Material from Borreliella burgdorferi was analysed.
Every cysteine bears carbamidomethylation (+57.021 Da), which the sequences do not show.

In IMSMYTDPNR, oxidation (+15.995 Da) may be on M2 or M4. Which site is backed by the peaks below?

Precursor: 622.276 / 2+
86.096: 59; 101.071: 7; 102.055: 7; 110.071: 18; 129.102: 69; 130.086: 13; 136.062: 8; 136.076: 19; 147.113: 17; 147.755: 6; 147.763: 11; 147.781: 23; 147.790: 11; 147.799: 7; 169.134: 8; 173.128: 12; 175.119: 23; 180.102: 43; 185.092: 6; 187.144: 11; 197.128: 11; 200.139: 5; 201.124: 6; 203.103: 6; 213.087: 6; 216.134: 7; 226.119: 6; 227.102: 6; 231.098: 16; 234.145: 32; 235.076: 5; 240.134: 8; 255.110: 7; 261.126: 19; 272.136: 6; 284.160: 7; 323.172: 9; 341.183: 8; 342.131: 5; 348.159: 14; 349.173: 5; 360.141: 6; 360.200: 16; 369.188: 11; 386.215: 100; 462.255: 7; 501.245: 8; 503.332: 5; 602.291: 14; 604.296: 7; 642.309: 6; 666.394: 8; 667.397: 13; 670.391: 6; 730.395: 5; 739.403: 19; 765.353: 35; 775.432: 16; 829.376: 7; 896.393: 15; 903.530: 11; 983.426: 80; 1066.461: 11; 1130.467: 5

The modification is located at M2, i.e. IM[Oxidation]SMYTDPNR. Supporting ion data: b2 at 261.126, y7 at 896.393 and y8 at 983.426. Fit: M2, not M4.

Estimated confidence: 0.99
Ion assignments:
  175.119 y1
  386.215 y3
  501.245 y4
  602.291 y5
  765.353 y6
  896.393 y7
  983.426 y8
  1130.467 y9
  261.126 b2
  348.159 b3
  272.136 y2-NH3
  369.188 y3-NH3
  1066.461 y9-CH4SO
  197.128 b2-CH4SO
  284.160 b3-CH4SO
  185.092 int. DP-CO
  213.087 int. DP
  235.076 int. M[Oxidation]S
  86.096 imm(L/I)
  136.076 imm(Y)